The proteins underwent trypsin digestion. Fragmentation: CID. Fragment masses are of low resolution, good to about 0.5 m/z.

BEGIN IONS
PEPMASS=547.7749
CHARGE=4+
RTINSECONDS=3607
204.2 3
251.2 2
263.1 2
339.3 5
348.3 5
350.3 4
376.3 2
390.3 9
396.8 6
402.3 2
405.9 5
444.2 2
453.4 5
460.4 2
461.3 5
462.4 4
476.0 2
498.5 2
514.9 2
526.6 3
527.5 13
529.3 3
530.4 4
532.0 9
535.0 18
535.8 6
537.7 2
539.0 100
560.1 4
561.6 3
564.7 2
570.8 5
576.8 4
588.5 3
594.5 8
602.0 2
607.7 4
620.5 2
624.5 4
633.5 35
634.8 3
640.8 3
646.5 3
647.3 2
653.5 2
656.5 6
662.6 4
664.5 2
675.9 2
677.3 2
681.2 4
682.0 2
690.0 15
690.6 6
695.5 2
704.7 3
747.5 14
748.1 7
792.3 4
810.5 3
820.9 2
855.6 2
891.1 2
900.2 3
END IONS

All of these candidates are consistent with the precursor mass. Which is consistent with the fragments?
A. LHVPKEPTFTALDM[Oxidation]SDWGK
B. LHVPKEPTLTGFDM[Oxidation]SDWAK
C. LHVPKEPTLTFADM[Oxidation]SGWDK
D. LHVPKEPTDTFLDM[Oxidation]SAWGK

D, sequence LHVPKEPTDTFLDM[Oxidation]SAWGK. Tally of matched b and y ions: 10 for A, 7 for B, 7 for C and 24 for D.

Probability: 0.99
Interpreted peaks: 204.2 is y2, 350.3 is b3, 390.3 is y3, 461.3 is y4, 535.8 is y9²⁺, 633.5 is b11²⁺, 690.0 is b12²⁺, 695.5 is y6, 747.5 is b13²⁺, 810.5 is y7